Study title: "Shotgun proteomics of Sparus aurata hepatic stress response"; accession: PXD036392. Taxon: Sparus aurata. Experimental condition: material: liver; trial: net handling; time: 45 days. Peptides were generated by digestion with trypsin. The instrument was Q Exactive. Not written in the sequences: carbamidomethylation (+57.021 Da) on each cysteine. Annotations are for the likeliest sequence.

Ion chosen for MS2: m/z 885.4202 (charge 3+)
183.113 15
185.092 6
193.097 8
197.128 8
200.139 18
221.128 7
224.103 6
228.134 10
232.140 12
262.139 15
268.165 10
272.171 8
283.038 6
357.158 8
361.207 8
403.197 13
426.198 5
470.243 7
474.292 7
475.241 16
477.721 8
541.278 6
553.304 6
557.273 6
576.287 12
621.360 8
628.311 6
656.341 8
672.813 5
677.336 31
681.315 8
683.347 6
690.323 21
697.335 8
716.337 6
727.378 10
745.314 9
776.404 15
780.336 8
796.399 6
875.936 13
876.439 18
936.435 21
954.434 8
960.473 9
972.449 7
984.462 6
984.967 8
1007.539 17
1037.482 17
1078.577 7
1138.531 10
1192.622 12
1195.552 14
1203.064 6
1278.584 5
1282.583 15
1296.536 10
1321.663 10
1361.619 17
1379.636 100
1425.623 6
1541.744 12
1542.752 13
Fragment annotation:
mz,ion
232.140,y2 +GR
475.241,y4 +GW
576.287,y5 +T
677.336,y6 +T
776.404,y7 +V
936.435,y8 +C
1037.482,y9 +T
1138.531,y10 +T
1195.552,y11 +G
1282.583,y12 +S
1379.636,y13 +P
690.323,y13^2+
656.341,b6
727.378,b7 +A
1361.619,y13-H2O
681.315,y13-H2O^2+
796.399,b8-H2O
185.092,int. SP
197.128,int. PV
357.158,int. PVC
470.243,int. PVCL
541.278,int. PVCLA
628.311,int. PVCLAS
Candidates:
1. VSPVCLASSSTSVPSGTTCVTTGWGR, secure
Molecular formula: C110H180N32O40S2
Calculated mass: 2653.2476 Da
Bond coverage: 13 of 25
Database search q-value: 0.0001
Measured neutral mass: 2653.239 Da